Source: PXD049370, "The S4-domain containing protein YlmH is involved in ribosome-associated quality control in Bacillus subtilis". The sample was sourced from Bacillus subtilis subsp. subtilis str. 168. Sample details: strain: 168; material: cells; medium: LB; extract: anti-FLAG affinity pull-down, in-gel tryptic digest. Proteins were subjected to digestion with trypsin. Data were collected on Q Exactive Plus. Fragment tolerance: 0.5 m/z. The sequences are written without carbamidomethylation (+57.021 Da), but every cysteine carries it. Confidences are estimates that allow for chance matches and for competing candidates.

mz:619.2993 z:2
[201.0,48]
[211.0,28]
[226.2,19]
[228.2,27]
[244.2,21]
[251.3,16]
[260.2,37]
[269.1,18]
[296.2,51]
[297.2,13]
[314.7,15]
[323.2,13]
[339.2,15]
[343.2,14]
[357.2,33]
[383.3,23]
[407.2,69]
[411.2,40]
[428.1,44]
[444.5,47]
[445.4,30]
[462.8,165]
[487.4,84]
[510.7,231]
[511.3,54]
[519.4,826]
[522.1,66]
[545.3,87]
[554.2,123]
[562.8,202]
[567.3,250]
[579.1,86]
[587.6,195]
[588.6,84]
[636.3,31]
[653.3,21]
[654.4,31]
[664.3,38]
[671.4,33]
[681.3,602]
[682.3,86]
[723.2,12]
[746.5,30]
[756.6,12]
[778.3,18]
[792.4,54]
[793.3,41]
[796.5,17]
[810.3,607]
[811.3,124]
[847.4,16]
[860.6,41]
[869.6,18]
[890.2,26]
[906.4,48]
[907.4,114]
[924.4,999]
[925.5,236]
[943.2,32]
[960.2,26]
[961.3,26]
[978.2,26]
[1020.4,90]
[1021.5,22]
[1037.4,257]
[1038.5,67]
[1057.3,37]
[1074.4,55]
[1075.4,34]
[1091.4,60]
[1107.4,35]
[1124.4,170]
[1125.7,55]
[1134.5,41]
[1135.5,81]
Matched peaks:
260.2: y2
407.2: y3
567.3: y4
681.3: y5
810.3: y6
924.4: y7
462.8: y7++
1037.4: y8
519.4: y8++
1124.4: y9
562.8: y9++
201.0: b2
428.1: b4
671.4: b6
1091.4: b9
664.3: y5-NH3
792.4: y6-H2O
907.4: y7-NH3
1020.4: y8-NH3
1107.4: y9-NH3
296.2: b3-H2O
411.2: b4-NH3
653.3: b6-H2O
961.3: b8-NH3
1074.4: b9-NH3
682.3: y5 isotope
811.3: y6 isotope
925.5: y7 isotope
1021.5: y8-NH3 isotope
1038.5: y8 isotope
1075.4: b9-NH3 isotope
Peptide call: ISLNENCM[+15.9949]LK
Match probability: 99%
PTMs: oxidation on M8
Chemical formula: C50H88N14O18S2
Theoretical neutral mass: 1236.5842 Da
Error: -0.2 ppm
Protein match: Chemotaxis protein CheA (cheA, P29072)
Residues: 170-179
Protein's organism: Bacillus subtilis
Precursor neutral mass: 1236.584 Da
Stretches of unproven order: none